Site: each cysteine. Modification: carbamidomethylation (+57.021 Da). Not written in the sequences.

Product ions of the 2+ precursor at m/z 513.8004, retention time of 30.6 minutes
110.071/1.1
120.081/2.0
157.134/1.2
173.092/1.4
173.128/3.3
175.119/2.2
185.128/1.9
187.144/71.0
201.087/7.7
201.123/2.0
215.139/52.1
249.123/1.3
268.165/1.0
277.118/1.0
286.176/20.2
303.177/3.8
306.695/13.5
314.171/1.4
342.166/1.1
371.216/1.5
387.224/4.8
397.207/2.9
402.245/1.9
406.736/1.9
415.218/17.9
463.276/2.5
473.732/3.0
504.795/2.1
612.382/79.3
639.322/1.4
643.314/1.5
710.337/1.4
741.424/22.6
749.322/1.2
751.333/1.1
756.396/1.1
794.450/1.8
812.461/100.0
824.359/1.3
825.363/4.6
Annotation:
175.119 y1
303.177 y2
402.245 y3
612.382 y5
306.695 y5++
741.424 y6
371.216 y6++
812.461 y7
406.736 y7++
463.276 y8++
215.139 b2
286.176 b3
415.218 b4
794.450 y7-H2O
268.165 b3-H2O
397.207 b4-H2O
187.144 a2
387.224 a4
504.795 parent-H2O++
157.134 internal LA-CO
173.092 internal AE-CO
185.128 internal LA
201.087 internal AE
314.171 internal LAE
Ranking:
  TLAEPLVQR - 99%
Mods: none
Explained intensity: 94%
Bond coverage: 7 of 8

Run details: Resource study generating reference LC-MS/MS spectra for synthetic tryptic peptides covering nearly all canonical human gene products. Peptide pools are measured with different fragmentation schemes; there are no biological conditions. Sample conditions: run type: standard. Peptide fragmentation: HCD. No biological sample was used; the peptides were synthesised.